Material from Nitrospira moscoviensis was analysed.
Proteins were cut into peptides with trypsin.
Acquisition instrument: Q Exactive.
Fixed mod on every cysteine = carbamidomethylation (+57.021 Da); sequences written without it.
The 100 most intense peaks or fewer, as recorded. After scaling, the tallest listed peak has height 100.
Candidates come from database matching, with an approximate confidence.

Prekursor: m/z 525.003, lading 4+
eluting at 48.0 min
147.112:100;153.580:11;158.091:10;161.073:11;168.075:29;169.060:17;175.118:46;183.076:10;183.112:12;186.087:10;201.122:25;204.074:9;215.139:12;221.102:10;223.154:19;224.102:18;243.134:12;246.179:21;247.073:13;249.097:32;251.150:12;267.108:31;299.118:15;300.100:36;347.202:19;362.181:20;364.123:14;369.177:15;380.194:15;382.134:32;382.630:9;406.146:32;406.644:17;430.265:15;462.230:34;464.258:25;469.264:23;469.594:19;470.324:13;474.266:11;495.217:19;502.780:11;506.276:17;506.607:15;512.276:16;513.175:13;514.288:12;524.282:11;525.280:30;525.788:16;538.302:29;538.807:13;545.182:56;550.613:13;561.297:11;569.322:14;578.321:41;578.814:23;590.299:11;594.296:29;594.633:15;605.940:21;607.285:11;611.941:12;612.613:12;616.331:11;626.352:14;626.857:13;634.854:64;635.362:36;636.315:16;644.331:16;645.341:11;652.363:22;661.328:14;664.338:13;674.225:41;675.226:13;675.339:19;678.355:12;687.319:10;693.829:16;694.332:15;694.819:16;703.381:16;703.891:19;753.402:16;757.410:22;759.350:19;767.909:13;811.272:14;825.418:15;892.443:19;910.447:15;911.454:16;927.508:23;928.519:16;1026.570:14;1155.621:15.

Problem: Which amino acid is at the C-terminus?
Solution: Lysine, i.e. K.

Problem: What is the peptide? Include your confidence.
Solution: QGMMDEHIEVGHRFPSVK
Confidence: very high
Other possibilities: none close

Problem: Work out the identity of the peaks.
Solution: y1 147.112 | a2 158.091 | b2-H2O 168.075 | b2-NH3 169.060 | b2 186.087 | int IE-CO 215.139 | int HI-CO 223.154 | int IE 243.134 | y2 246.179 | int MD 247.073 | int EH-H2O 249.097 | int HI 251.150 | int EH 267.108 | b3-H2O 299.118 | b3-NH3 300.100 | int DEH-H2O 364.123 | int DEH 382.134 | b7-H2O++ 406.146 | b7-H2O++ isotope 406.644 | y4 430.265 | y8++ 464.258 | y12+++ 469.264 | y12+++ isotope 469.594 | int DEHI 495.217 | y13+++ 512.276 | int MDEH 513.175 | b5-H2O 545.182 | y14+++ 550.613 | y10++ 578.321 | y15+++ 594.296 | y15+++ isotope 594.633 | y11-NH3++ 626.352 | y11-NH3++ isotope 626.857 | y11++ 634.854 | y11++ isotope 635.362 | b6-H2O 674.225 | b6-H2O isotope 675.226 | y12++ 703.381 | y13++ 767.909 | b7-H2O 811.272 | y14++ 825.418 | y8 927.508 | y8 isotope 928.519 | y9 1026.570 | y10 1155.621

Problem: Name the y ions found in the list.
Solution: y1, y2, y4, y8, y9, y10, y11, y12, y13, y14 and y15.

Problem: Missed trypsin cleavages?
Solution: Missed cleavages: 1; C-terminal to R13.

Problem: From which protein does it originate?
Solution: Chlorite dismutase (cld2, A0A0K2GDB5), residues 158 to 175.